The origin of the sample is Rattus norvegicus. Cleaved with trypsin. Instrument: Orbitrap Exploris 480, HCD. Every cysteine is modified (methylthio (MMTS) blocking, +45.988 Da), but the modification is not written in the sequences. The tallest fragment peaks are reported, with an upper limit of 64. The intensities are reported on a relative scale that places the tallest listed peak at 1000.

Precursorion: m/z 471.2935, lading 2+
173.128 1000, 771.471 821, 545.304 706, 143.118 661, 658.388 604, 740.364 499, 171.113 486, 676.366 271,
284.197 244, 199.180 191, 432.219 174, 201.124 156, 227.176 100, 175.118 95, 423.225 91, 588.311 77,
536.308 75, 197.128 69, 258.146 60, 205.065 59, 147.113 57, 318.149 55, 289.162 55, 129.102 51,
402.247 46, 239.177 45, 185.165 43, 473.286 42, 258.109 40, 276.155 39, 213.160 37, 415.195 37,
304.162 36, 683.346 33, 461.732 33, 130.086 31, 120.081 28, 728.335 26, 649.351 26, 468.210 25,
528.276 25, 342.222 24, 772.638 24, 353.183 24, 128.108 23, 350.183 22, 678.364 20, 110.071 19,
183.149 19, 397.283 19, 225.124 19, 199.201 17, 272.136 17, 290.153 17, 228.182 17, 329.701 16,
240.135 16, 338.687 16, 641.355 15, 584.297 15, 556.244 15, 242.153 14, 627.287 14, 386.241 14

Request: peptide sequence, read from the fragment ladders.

In neutral form, the 2+ precursor at m/z 471.2935 has a mass of 940.572 Da.

y series (read from the C-terminus; start 19.018, water plus a proton):
y1 175.118: +156.100 = R
y2 304.162: +129.044 = E
y3 432.219: +128.057 = Q
y4 545.304: +113.085 = L/I
y5 658.388: +113.084 = L/I
y6 771.471: +113.083 = L/I
Remainder from the last y ion to MH+: 170.11 = perhaps A + V, or G + L/I (order unknown)

b ladder, starting at 1.007 for a proton, read from the N-terminus:
b2 171.113: +170.106 = perhaps A + V, or G + L/I (order unknown)
b3 284.197: +113.084 = L/I
b4 397.283: +113.086 = L/I

Sequence with mass gaps: [170.106]LLLQER. Any L could be I.

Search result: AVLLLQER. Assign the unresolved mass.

- AV: calculated 170.106, observed 170.106
Total: 940.571 Da calculated, 940.572 Da from the precursor.

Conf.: confident
Fragment annotation: 143.118 = a2, 171.113 = b2, 175.118 = y1, 185.165 = int VL-CO, 199.180 = int LL-CO, 213.160 = int VL, 227.176 = int LL, 258.109 = int QE, 284.197 = b3, 304.162 = y2, 329.701 = y5 2+, 386.241 = y6 2+, 397.283 = b4, 415.195 = y3-NH3, 432.219 = y3, 528.276 = y4-NH3, 545.304 = y4, 641.355 = y5-NH3, 658.388 = y5, 771.471 = y6
Looks chimeric with: SLGM(ox)IFEK, 2+, precursor 470.75. Ions: 147.113 = y1, 201.124 = b2, 258.146 = b3, 276.155 = y2, 423.225 = y3, 536.308 = y4, 683.346 = y5, 740.364 = y6